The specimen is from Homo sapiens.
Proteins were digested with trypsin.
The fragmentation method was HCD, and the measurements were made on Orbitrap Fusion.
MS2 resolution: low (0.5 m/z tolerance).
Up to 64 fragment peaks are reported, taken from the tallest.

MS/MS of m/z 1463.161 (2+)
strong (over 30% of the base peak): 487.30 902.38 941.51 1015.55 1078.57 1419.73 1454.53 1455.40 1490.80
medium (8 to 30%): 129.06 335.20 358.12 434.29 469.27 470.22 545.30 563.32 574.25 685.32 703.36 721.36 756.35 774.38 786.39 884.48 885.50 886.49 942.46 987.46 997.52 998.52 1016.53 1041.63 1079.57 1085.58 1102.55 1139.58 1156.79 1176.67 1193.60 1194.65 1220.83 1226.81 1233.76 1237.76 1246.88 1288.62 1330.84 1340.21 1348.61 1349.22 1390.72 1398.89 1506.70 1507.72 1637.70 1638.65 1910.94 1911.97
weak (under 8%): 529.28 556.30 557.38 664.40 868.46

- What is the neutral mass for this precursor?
  The calculation (m/z − 1.00728) × 2 returns 2924.307 Da.

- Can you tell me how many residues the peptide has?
  Number of residues: 26.

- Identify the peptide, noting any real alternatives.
  1) NDKESEAQISWFAPEDHGYGTEVSTK, probability 99%

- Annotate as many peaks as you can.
  1419.73,y13
1078.57,y10
1454.53,parent-H2O++
1015.55,b9
1490.80,y14
941.51,y9
902.38,b8
487.30,b4
721.36,y7
1506.70,b13
434.29,y4
774.38,b7
1079.57,y10 isotope
703.36,b6
1193.60,y11
885.50,b8-NH3
987.46,a9
1637.70,y15
1085.58,b10-NH3
1288.62,b11
1348.61,y24++
998.52,b9-NH3
1102.55,b10
1016.53,b9 isotope
884.48,y8
469.27,b4-H2O
997.52,b9-H2O
129.06,y1-H2O
574.25,b5
563.32,y5
942.46,y9 isotope
1194.65,y11 isotope
335.20,y3
358.12,b3
756.35,b7-H2O
685.32,b6-H2O
1176.67,y21++
1910.94,y17
545.30,y5-H2O
886.49,b8-NH3 isotope
1911.97,y17 isotope
1638.65,y15 isotope
1507.72,b13 isotope
556.30,b5-H2O
664.40,y6

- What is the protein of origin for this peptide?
  ATP-dependent DNA/RNA helicase DHX36 (DHX36, Q9H2U1), residues 106 to 131.